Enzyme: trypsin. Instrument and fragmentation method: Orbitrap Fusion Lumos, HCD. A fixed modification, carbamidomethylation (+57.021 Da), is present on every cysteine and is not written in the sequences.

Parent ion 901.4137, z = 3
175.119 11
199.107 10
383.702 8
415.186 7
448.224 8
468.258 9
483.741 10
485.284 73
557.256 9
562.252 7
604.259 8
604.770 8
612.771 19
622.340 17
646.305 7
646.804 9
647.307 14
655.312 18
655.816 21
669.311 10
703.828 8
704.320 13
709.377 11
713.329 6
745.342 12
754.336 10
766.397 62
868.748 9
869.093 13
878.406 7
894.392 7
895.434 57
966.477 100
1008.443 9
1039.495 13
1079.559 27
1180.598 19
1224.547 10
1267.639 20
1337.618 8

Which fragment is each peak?
y1 175.119
y4 485.284
y5 622.340
y6 709.377
y7 766.397
y7²⁺ 383.702
y8 895.434
y8²⁺ 448.224
y9 966.477
y9²⁺ 483.741
y10 1079.559
y11 1180.598
y12 1267.639
b2 199.107
b4 415.186
b8 894.392
b9 1008.443
y4-NH3 468.258
y8-NH3 878.406
b6-H2O 647.307
b11-H3PO4 1224.547
b11-H3PO4²⁺ 612.771
b12-H3PO4 1337.618
b12-H3PO4²⁺ 669.311
precursor-H3PO4³⁺ 868.748

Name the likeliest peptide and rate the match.
TPSELHNDNFS(+79.97)LSTIAEGSHPNVR
How sure: near certain, 98%

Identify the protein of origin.
Chondroitin sulfate proteoglycan 5 (Cspg5, Q71M36), residues 465 to 488.

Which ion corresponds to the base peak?
Ion y9 is the peak at m/z 966.477: the last 9 residues (AEGSHPNVR), charge 1+.

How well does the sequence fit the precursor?
Expected m/z 901.4117; deviation +2.2 ppm.